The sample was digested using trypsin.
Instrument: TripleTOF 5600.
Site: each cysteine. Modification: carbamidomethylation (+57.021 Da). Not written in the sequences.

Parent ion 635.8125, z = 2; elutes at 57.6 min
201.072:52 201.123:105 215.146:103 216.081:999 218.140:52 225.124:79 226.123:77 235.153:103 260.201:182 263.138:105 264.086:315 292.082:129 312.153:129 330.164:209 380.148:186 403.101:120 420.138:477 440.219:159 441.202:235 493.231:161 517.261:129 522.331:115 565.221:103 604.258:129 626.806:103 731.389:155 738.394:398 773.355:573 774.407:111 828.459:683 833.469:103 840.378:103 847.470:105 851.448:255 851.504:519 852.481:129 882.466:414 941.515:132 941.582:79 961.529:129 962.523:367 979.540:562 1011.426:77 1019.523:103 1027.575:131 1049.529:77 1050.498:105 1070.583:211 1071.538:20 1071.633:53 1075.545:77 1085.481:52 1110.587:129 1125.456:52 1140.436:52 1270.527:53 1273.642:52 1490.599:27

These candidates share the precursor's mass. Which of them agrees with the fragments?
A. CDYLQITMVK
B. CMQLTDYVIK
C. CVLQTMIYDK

Candidate B: CMQLTDYVIK. b and y ions that find a matching peak: 1 for A, 9 for B and 1 for C.

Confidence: very high
Matched peaks: y2 = 260.201; a2 = 264.086; b2 = 292.082; internal LTD = 330.164; internal TDY = 380.148; b3 = 420.138; internal LTDY = 493.231; y4 = 522.331; parent-H2O^2 = 626.806; y6 = 738.394; y7-H2O = 833.469; y7 = 851.504; y8-H2O = 961.529; y8-NH3 = 962.523; y8 = 979.540; b8 = 1011.426; y9 = 1110.587